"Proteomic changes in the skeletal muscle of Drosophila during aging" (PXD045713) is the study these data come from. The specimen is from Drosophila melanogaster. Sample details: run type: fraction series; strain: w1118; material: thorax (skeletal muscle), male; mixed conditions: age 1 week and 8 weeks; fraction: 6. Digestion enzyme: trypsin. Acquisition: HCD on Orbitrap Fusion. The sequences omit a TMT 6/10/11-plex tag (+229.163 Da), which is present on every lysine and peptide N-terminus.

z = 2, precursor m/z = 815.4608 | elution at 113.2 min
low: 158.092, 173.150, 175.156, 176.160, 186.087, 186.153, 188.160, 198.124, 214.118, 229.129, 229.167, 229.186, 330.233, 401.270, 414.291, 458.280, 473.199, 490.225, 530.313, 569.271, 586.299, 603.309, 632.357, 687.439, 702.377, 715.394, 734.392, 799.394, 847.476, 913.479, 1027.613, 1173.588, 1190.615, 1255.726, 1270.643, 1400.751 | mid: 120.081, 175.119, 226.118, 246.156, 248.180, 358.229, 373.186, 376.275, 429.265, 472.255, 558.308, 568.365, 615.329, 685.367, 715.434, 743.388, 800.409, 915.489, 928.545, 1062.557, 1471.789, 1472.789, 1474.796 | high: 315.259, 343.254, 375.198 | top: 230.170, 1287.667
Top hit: LPQFVNVLDEAR - 99%
PTMs: only the fixed ones; Formula: C71[13C]4H121N18[15N]O21; Error: -1.1 ppm; Backbone bonds with an ion: 10 of 11; Observed mass: 1628.907 Da
Annotated peaks:
120.081 → imm(F)
158.092 → y1-17
175.119 → y1
198.124 → int(PQ-28)
214.118 → int(VN)
226.118 → int(PQ)
229.129 → y2-17
230.170 → intact tag
246.156 → y2
315.259 → a1
343.254 → b1
373.186 → int(PQF)
375.198 → y3
472.255 → int(PQFV)
473.199 → y4-17
490.225 → y4
568.365 → b3
586.299 → int(PQFVN)
603.309 → y5
685.367 → int(PQFVNV)
687.439 → a4
702.377 → y6
715.434 → b4
799.394 → y7-17
915.489 → y8
928.545 → b6
1027.613 → b7
1062.557 → y9
1173.588 → y10-17
1190.615 → y10
1255.726 → b9
1270.643 → y11-17
1287.667 → y11